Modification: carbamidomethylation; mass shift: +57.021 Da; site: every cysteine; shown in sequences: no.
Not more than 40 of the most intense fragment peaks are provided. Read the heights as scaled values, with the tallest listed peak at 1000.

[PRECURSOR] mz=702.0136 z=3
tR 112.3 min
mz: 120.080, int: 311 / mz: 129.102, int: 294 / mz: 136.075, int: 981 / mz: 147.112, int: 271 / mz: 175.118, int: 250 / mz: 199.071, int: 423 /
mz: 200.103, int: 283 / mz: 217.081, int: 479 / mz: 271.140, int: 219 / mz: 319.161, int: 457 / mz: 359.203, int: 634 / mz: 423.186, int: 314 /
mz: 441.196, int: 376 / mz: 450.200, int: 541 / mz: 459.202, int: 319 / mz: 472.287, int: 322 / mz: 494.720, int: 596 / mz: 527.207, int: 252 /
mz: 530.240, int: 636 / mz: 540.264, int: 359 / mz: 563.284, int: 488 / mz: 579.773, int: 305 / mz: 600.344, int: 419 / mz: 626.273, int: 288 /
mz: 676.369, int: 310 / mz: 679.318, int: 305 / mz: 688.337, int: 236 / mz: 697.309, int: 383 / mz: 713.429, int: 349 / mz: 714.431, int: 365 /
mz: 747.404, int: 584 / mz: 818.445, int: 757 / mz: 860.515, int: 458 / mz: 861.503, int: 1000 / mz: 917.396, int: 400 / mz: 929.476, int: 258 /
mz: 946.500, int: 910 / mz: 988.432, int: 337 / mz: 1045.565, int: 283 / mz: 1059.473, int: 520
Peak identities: y1 +K at 147.112, y3 +GD at 319.161, y4 +M at 450.200, y5 +L at 563.284, y6 +I at 676.369, y7 +A at 747.404, y8 +A at 818.445, y9 +Q at 946.500, y10 +V at 1045.565, b5 at 527.207, b6 +V at 626.273, b7 +A at 697.309, b9 +YG at 917.396, b10 +A at 988.432, b11 +A at 1059.473, y1-18 at 129.102, y9-17 at 929.476, int(QA) at 200.103, int(QAA) at 271.140, immonium Y at 136.075
Best candidate: NPDEAVAYGAAVQAAILMGDK, 95%
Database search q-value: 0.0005
Order not fixed by the main ion series: N1-A5, Y8-G9, G19-D20

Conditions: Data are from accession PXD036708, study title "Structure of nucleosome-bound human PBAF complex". The sample analysed here came from Homo sapiens. Recorded for this sample: strain: Expi293F; material: purified recombinant PBAF complex bound to acetylated nucleosome; treatment: DSS cross-linking with ADP-BeF3. Enzyme: trypsin. How were the spectra acquired? On Q Exactive, using HCD.